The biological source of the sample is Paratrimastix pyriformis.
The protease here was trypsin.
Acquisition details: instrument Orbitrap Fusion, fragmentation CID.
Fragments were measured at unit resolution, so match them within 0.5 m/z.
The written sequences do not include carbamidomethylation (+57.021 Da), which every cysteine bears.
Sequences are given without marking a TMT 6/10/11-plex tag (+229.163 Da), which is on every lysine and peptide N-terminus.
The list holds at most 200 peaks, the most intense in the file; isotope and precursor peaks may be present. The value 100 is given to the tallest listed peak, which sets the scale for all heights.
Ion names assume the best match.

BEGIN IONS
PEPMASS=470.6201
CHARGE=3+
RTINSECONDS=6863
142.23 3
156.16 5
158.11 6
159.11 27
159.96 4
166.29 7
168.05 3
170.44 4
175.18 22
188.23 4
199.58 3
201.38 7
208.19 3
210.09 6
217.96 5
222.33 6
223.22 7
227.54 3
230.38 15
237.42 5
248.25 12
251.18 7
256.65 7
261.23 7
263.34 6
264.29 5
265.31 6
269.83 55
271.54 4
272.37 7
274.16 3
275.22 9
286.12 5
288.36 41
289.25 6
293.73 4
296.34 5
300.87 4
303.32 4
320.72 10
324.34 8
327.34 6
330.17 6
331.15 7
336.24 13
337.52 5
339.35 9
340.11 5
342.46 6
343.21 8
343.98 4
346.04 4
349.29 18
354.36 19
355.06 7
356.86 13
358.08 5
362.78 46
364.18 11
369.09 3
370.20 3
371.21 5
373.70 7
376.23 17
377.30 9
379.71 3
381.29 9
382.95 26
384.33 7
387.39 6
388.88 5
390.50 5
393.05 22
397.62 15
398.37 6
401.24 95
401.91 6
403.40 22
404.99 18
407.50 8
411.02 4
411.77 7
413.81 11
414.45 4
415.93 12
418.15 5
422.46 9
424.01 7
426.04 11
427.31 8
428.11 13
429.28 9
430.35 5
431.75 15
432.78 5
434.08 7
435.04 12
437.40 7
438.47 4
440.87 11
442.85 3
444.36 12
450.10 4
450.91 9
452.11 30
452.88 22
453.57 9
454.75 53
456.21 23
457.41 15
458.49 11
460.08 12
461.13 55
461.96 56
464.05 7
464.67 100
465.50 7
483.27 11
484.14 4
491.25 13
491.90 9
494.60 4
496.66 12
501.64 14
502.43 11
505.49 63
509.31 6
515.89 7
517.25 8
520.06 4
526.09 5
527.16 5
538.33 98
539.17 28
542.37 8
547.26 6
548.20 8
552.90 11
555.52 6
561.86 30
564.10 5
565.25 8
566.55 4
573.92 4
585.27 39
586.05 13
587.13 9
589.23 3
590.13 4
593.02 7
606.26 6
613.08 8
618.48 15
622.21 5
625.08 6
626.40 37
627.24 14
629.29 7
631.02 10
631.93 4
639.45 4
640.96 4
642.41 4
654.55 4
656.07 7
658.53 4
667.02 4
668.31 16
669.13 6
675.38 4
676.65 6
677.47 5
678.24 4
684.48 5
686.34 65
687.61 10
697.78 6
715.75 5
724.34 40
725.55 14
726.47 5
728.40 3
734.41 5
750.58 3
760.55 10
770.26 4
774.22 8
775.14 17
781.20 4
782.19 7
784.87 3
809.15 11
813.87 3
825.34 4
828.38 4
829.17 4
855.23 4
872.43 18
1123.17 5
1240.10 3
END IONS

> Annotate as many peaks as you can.
p-H2O 3+ (464.67) | y4 (538.33) | y3 (401.24) | b4 (686.34) | b6 2+ (505.49) | y4 2+ (269.83) | y5 2+ (362.78) | y5 (724.34) | b3 (585.27) | b7 2+ (561.86) | y4 M+1 (539.17) | immonium W (159.11) | y1 (175.18) | b5 (872.43) | b8 2+ (618.48) | b7-H2O 2+ (552.90) | b1 (343.21) | y6 (825.34)

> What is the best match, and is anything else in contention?
LELTWHLLR
Confidence in the match: almost certain, 99%
Lower-ranked matches: n/a

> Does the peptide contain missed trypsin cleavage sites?
Zero.

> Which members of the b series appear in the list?
b1, b3, b4, b5, b6, b7 and b8.